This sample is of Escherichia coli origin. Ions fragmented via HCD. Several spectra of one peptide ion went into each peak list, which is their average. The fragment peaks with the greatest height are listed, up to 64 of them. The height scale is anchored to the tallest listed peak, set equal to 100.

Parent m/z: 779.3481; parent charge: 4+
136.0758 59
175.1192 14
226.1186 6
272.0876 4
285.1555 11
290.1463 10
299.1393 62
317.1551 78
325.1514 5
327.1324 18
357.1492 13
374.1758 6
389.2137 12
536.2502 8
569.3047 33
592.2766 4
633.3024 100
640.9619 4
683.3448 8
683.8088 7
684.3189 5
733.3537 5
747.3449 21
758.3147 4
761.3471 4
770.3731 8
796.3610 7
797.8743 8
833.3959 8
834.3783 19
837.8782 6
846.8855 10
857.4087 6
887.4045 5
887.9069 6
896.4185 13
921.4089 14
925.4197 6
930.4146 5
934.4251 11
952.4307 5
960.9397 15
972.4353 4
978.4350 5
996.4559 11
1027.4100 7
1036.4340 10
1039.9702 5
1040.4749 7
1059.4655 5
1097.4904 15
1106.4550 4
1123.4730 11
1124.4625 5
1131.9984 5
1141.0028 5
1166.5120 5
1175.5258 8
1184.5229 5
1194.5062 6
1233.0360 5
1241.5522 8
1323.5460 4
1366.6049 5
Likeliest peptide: YYNN[Deamidated]DAREPKNPQTVEASDSSNPM[Oxidation]VDR, low; or YYN[Deamidated]NDAREPKNPQTVEASDSSNPM[Oxidation]VDR, low
The peaks do not settle the modification site.
What each peak is (first sequence): 136.0758 is immonium Y, 175.1192 is y1, 226.1186 is internal PQ, 285.1555 is y5-CH4SO(2+), 290.1463 is y2, 299.1393 is a2, 317.1551 is y5(2+), 327.1324 is b2, 374.1758 is y6(2+), 389.2137 is y3, 536.2502 is y4, 569.3047 is y5-CH4SO, 633.3024 is y5, 640.9619 is b16(3+), 683.3448 is y6-CH4SO, 683.8088 is b11(2+), 684.3189 is b11(2+) isotope, 747.3449 is y6, 770.3731 is y7-CH4SO, 796.3610 is b13(2+), 834.3783 is y7, 837.8782 is b14-H2O(2+), 846.8855 is b14(2+), 857.4087 is y8-CH4SO, 887.4045 is b15-H2O(2+), 887.9069 is b15-NH3(2+), 896.4185 is b15(2+), 921.4089 is y8, 952.4307 is b16-NH3(2+), 960.9397 is b16(2+), 972.4353 is y9-CH4SO, 996.4559 is b17(2+), 1027.4100 is b8, 1036.4340 is y9, 1039.9702 is b18(2+), 1040.4749 is b18(2+) isotope, 1059.4655 is y10-CH4SO, 1097.4904 is b19(2+), 1106.4550 is b9-H2O, 1123.4730 is y10, 1124.4625 is b9, 1131.9984 is b20-H2O(2+), 1141.0028 is b20(2+), 1175.5258 is b21-H2O(2+), 1184.5229 is b21(2+), 1194.5062 is y11, 1233.0360 is b22-NH3(2+), 1241.5522 is b22(2+), 1323.5460 is y12, 1366.6049 is b11